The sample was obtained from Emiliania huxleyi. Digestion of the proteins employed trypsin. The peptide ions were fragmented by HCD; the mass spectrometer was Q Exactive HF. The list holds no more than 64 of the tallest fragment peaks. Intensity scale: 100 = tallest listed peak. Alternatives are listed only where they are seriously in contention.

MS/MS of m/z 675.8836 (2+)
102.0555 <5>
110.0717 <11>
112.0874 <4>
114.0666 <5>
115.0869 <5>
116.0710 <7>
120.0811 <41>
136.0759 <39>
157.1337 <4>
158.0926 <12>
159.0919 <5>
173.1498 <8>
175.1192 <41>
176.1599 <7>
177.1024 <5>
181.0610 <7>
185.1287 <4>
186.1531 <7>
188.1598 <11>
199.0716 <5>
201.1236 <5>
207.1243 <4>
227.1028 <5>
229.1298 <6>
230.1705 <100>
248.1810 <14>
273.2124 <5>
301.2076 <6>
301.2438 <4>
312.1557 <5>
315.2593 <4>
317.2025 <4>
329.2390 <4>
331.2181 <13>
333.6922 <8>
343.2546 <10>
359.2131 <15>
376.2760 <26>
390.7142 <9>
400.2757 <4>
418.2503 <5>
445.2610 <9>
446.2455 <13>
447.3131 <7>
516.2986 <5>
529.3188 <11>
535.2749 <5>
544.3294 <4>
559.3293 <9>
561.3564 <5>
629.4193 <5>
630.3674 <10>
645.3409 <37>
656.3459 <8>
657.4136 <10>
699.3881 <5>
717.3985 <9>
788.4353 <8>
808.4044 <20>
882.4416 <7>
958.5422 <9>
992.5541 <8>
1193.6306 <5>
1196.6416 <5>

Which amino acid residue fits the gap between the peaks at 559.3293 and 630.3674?
The residue matching the gap of 71.0381 is alanine (A), residue mass 71.0371.

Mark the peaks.
230.1705 (cleaved tag); 120.0811 (imm F); 175.1192 (y1); 359.2131 (b1); 446.2455 (b2); 331.2181 (a1); 158.0926 (y1-NH3); 630.3674 (b4); 559.3293 (b3); 958.5422 (b8); 717.3985 (b5); 788.4353 (b6); 992.5541 (y10); 229.1298 (y2-NH3); 699.3881 (b5-H2O); 102.0555 (imm E); 418.2503 (a2); 112.0874 (imm R-NH3)

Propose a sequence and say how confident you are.
1. [+229.1629]-ESLASALGFAR [0.99]

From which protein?
Argininosuccinate lyase (ASL1, R1D6J9), residues 210 to 220; the same sequence is also encoded elsewhere (other genes: 2).

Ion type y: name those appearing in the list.
y1 and y10.